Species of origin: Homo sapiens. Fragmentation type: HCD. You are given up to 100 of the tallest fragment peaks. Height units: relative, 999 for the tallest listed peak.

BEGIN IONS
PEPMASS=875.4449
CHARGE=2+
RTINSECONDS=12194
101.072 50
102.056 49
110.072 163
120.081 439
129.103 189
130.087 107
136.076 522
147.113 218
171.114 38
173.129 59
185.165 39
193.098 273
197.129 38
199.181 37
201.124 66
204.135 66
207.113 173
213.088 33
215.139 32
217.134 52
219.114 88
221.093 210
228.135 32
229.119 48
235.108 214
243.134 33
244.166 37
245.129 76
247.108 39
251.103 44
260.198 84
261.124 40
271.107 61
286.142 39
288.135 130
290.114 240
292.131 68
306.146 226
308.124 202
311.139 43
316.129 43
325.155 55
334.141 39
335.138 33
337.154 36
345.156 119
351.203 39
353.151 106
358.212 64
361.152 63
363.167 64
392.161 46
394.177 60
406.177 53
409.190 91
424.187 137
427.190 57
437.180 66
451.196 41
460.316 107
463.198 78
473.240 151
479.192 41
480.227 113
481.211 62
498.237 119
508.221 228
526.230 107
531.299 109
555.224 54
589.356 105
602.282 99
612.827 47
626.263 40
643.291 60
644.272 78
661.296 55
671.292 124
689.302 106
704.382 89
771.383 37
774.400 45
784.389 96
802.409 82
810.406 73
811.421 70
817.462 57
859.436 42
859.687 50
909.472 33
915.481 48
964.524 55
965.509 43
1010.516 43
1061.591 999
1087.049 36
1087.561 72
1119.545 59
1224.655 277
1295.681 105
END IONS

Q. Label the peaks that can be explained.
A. 147.113 y1; 260.198 y2; 460.316 y4; 589.356 y5; 704.382 y6; 817.462 y7; 964.524 y8; 1061.591 y9; 531.299 y9++; 1224.655 y10; 612.827 y10++; 1295.681 y11; 221.093 b2; 308.124 b3; 526.230 b5; 689.302 b6; 129.103 y1-H2O; 130.087 y1-NH3; 290.114 b3-H2O; 437.180 b4-H2O; 508.221 b5-H2O; 671.292 b6-H2O; 193.098 a2; 498.237 a5; 661.296 a6; 173.129 internal SI-CO; 201.124 internal SI; 207.113 internal SF-CO; 217.134 internal PF-CO; 219.114 internal FA; 229.119 internal LD; 235.108 internal SF; 245.129 internal PF; 251.103 internal YS; 261.124 internal YP; 288.135 internal SFA-H2O; 306.146 internal SFA; 358.212 internal PFL; 473.240 internal PFLD; 602.282 internal PFLDE; 102.056 imm. E; 120.081 imm. F; 136.076 imm. Y

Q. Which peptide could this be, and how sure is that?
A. {"GYSFAYPFLDESIIK": "firm, 99%"}

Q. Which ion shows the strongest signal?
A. The peak at m/z 1061.591 is y9: the last 9 residues (PFLDESIIK), charge 1+.